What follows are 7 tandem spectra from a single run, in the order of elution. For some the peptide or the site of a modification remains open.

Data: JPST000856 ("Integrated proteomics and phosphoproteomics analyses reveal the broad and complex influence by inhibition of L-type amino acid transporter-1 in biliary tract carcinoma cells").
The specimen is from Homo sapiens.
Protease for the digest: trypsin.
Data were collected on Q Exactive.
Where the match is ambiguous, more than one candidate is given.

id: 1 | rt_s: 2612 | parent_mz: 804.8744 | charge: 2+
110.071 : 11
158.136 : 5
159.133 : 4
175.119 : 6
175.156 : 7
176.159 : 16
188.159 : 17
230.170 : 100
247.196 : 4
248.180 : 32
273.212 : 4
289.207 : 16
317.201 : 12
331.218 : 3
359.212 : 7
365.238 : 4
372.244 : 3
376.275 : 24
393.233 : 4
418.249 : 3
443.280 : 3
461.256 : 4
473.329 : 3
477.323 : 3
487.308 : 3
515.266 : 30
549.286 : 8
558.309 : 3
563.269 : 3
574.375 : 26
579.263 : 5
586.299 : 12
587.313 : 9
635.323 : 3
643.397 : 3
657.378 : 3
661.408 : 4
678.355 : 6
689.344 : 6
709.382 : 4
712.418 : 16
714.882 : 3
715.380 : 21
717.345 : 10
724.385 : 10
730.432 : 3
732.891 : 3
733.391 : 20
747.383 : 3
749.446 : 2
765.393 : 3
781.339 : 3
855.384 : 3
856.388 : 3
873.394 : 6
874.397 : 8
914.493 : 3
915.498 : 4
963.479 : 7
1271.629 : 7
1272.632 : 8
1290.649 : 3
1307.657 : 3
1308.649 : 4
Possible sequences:
  [TMT6plex]-SM[Oxidation]DAMS[Phospho]SPTK[TMT6plex] 0.45
  [TMT6plex]-SMDAM[Oxidation]S[Phospho]SPTK[TMT6plex] 0.35
  [TMT6plex]-SM[Oxidation]DAMSS[Phospho]PTK[TMT6plex] 0.20
What each peak is (first sequence):
mz,ion
230.17,whole tag
515.27,b3-64
574.38,y3
376.28,y1
289.21,a1
317.20,b1
586.30,b4-64
717.35,b5-64
579.26,b3
661.41,y4
730.43,y5-98
643.40,y4-18
781.34,b5
477.32,y2

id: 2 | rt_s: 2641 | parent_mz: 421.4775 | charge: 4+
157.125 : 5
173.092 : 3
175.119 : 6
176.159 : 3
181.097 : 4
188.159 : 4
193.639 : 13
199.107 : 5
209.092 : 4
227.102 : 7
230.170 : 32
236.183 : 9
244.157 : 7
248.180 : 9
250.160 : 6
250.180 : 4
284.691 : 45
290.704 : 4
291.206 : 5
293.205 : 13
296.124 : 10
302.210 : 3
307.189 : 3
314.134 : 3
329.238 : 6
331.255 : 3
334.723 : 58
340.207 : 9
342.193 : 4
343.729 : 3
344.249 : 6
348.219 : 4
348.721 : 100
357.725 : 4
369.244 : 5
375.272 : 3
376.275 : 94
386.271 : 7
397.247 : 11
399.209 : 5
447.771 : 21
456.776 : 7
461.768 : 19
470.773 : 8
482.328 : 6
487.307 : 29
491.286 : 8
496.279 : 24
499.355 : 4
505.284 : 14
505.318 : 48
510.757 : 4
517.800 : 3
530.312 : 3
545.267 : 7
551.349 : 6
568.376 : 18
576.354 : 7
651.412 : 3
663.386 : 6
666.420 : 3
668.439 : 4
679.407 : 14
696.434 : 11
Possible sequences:
  [TMT6plex]-RLS[Phospho]QPESAEK[TMT6plex] 0.99
Cleavages seen: 6 of 9; Order not fixed by the main ion series: S3-E6
What each peak is:
mz,ion
348.72,b4-98^2
376.28,y1
505.32,y2
284.69,b3-98^2
230.17,whole tag
487.31,y2-18
461.77,b6-98^2
568.38,b3-98
505.28,b7-98^2
193.64,b1^2
696.43,b4-98
397.25,b5-98^2
296.12,int(PES-18)
576.35,y3
386.27,b1
545.27,b7-18^2
244.16,y2-18^2
227.10,int(PE)
663.39,y4
482.33,b2-17
199.11,int(PE-28)
510.76,b6^2
499.36,b2
209.09,int(PE-18)
250.18,b2^2
314.13,int(PES)

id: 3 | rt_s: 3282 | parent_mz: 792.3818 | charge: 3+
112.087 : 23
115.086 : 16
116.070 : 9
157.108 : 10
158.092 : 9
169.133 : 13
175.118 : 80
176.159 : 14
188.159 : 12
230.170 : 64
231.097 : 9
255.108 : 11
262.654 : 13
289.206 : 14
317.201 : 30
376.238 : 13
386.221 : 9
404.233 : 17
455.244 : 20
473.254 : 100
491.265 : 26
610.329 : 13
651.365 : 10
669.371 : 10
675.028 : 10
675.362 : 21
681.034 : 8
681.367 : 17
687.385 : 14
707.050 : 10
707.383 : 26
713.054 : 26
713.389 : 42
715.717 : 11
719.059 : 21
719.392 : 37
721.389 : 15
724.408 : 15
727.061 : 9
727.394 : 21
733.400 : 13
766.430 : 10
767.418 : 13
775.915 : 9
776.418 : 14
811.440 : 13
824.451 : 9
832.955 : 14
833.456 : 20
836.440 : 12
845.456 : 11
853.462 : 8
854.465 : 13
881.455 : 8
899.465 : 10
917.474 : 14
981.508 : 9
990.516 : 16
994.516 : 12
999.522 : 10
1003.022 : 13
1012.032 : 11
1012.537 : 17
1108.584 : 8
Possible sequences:
  [TMT6plex]-SSSPVTELAS[Phospho]RS[Phospho]PIRQDR 0.60
  [TMT6plex]-SSS[Phospho]PVTELASRS[Phospho]PIRQDR 0.20
  [TMT6plex]-SSSPVT[Phospho]ELASRS[Phospho]PIRQDR 0.10
What each peak is (first sequence):
mz,ion
473.25,b3-18
175.12,y1
230.17,whole tag
317.20,b1
491.27,b3
112.09,Imm-R-17
404.23,b2
917.47,b7
289.21,a1
687.39,b5
610.33,int(PIRQD)
767.42,y6-17
376.24,a2
994.52,b16-98^2
766.43,y6-18
669.37,b5-18
157.11,y1-18
899.47,b7-18
386.22,b2-18
158.09,y1-17
853.46,y7-98

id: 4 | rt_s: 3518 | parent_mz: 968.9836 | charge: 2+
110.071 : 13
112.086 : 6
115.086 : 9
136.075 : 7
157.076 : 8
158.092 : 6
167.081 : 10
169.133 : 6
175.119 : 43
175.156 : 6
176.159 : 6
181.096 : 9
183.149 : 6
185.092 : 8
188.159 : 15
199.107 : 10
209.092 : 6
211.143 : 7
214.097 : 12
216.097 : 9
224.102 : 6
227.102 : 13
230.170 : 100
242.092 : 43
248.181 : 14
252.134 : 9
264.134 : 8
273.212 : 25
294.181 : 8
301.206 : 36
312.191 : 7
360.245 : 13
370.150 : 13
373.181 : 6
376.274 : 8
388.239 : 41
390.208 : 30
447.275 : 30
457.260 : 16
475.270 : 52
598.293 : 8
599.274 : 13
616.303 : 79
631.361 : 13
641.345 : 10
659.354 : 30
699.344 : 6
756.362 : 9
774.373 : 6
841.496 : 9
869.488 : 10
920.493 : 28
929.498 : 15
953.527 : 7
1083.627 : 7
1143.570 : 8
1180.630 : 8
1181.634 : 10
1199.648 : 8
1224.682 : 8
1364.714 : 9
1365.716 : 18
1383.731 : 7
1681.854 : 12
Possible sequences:
  [TMT6plex]-ASSPSPLTIGT[Phospho]PESQR 0.95
Cleavages seen: 9 of 15; Order not fixed by the main ion series: P4-S5, P6-L7, T8-I9, G10-T11, P12-E13, S14-Q15
What each peak is:
mz,ion
230.17,whole tag
616.30,y5
475.27,b3
175.12,y1
388.24,b2
301.21,b1
659.35,b5
390.21,y3
447.28,a3
273.21,a1
457.26,b3-18
599.27,y5-17
227.10,int(PE)
631.36,a5
360.25,a2
167.08,int(SP-18)
199.11,int(PE-28)
1181.63,y11-98 M+1
869.49,b7
641.35,b5-18
1364.71,y13-98
756.36,y7-98
841.50,a7
216.10,int(SQ)
598.29,y5-18
185.09,int(SP)
294.18,int(PLT-18)
1180.63,y11-98
312.19,int(PLT)
1083.63,b9
211.14,int(PL)
158.09,y1-17
112.09,Imm-R-17
699.34,y6-98
373.18,y3-17
209.09,int(PE-18)
183.15,int(PL-28)

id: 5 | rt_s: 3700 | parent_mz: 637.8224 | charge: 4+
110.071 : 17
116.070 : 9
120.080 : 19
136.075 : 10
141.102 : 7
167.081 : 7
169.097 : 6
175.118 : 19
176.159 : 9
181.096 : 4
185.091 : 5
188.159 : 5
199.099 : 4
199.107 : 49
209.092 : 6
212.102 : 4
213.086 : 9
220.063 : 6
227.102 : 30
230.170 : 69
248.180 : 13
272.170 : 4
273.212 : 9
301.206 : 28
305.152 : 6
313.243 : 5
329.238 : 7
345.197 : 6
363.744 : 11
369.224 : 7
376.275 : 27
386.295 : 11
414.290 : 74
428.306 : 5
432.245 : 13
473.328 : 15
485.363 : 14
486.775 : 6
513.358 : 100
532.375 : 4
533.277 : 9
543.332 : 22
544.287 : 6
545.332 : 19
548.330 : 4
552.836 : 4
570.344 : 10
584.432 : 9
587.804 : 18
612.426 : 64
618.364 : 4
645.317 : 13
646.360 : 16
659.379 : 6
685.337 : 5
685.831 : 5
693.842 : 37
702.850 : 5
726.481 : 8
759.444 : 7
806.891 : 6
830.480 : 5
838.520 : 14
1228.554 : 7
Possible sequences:
  [TMT6plex]-ALVVPEPEPDSDS[Phospho]NQERK[TMT6plex] 0.98
Cleavages seen: 7 of 17; Order not fixed by the main ion series: P5-E6, P7-E16
What each peak is:
mz,ion
513.36,b3
414.29,b2
230.17,whole tag
612.43,b4
199.11,int(PE-28)
693.84,y10-98^2
227.10,int(PE)
301.21,b1
376.28,y1
587.80,y8-98^2
485.36,a3
838.52,b6
645.32,y9-98^2
386.30,a2
273.21,a1
584.43,a4
213.09,int(PD)
486.78,y6-98^2
209.09,int(PE-18)
806.89,y12-98^2
544.29,y7-98^2
185.09,int(PD-28)
532.38,y2

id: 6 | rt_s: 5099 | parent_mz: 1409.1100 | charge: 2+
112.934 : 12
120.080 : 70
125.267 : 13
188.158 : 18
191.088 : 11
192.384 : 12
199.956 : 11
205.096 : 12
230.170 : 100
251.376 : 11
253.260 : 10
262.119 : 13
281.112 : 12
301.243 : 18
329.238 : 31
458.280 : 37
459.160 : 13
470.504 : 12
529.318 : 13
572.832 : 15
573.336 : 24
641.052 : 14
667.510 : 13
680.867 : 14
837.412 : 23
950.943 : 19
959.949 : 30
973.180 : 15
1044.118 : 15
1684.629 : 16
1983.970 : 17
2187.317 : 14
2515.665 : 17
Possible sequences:
  [TMT6plex]-VEAK[TMT6plex]EESEES[Phospho]DEDM[Oxidation]GFGLFD 0.80
  [TMT6plex]-VEAK[TMT6plex]EES[Phospho]EESDEDM[Oxidation]GFGLFD 0.10
What each peak is (first sequence):
mz,ion
230.17,whole tag
120.08,Imm-F
458.28,b2
329.24,b1
837.41,b11-98^2
301.24,a1
262.12,int(GFG)
529.32,b3
281.11,y2

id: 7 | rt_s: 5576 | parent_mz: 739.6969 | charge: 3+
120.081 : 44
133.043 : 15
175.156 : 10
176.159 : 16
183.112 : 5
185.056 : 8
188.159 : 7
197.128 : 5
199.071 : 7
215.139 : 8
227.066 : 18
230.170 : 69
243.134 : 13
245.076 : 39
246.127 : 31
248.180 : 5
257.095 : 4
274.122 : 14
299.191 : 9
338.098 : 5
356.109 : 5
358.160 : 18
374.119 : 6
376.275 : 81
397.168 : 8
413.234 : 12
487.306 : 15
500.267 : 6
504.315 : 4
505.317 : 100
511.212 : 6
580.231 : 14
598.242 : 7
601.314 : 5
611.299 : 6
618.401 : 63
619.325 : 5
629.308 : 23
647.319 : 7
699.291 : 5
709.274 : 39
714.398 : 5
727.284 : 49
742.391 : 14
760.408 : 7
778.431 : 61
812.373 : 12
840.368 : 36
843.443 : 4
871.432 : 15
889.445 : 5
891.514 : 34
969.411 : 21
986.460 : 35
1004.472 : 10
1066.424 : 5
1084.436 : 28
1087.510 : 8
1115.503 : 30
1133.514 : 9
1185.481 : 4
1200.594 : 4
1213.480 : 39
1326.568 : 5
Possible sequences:
  [TMT6plex]-S[Phospho]NSELEDEILC[Carbamidomethyl]LEK[TMT6plex] 0.99
Cleavages seen: 13 of 13; Order not fixed by the main ion series: none
What each peak is:
mz,ion
505.32,y2
376.28,y1
230.17,whole tag
618.40,y3
778.43,y4
727.28,b4
709.27,b4-18
1213.48,b8
245.08,int(ED)
840.37,b5
986.46,b7-98
891.51,y5
246.13,int(LC[Carbamidomethyl]-28)
1115.50,b8-98
1084.44,b7
629.31,b4-98
969.41,b6
227.07,int(ED-18)
358.16,int(LED)
133.04,Imm-C(cam)
871.43,b6-98
487.31,y2-18
580.23,b3-18
742.39,b5-98
274.12,int(LC[Carbamidomethyl])
243.13,int(EL)
413.23,b2-98
812.37,a5
397.17,b1
215.14,int(EL-28)
598.24,b3
374.12,int(EDE)
500.27,b3-98
511.21,b2
356.11,int(EDE-18)
1066.42,b7-18
1326.57,b9
699.29,a4
1185.48,a8